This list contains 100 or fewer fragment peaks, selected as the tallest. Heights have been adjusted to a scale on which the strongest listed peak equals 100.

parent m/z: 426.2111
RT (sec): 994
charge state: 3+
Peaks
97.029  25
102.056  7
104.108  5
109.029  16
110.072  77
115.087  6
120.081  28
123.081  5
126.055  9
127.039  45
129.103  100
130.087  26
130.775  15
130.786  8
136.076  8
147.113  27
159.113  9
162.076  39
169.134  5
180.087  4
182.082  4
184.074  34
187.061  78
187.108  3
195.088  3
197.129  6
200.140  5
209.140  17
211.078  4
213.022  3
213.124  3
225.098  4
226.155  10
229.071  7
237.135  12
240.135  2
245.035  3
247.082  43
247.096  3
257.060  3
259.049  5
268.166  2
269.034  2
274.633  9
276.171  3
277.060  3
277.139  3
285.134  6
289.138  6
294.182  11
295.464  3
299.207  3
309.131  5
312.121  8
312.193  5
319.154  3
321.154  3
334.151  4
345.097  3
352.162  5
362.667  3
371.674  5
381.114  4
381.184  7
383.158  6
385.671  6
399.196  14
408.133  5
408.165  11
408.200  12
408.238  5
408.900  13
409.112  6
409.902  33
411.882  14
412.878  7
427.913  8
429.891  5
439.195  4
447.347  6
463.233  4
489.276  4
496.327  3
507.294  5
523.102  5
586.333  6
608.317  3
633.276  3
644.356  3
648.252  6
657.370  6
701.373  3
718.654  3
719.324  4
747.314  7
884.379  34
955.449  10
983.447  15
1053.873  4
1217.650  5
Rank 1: HVDSHGHNVFK
Reliability: very high, 99%
Modified residues: none | Calculated mass: 1275.6109 Da | Precursor mass error: +0.5 ppm | Explained intensity: 38% | Bond coverage: 9 of 10 | Source protein: DNA replication licensing factor MCM2 (MCM2, P49736) | Organism: Homo sapiens | Observed mass: 1275.611 Da | Residues the ladder does not order: H1-V2
Fragment ions:
110.072  immonium H
120.081  immonium F
129.103  y1-H2O
130.087  y1-NH3
147.113  y1
197.129  y3(2+)
209.140  a2
237.135  b2
276.171  y2-H2O
294.182  y2
309.131  internal GHN
334.151  b3-H2O
352.162  b3
385.671  b7(2+)
408.200  internal GHNV
439.195  b4
463.233  y8(2+)
507.294  y4
633.276  b6
644.356  y5
701.373  y6
884.379  b8
955.449  a9
983.447  b9

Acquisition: The sample was taken from Homo sapiens. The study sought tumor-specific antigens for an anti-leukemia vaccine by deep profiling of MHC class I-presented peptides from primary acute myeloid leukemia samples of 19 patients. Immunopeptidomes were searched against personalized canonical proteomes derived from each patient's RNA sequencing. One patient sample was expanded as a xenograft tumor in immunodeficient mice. Sample details: material: leukemic blasts; clinical group: acute myeloid leukemia; extract: MHC class I peptides. The peptides were analyzed without enzymatic digestion. For these measurements the instrument was Q Exactive HF.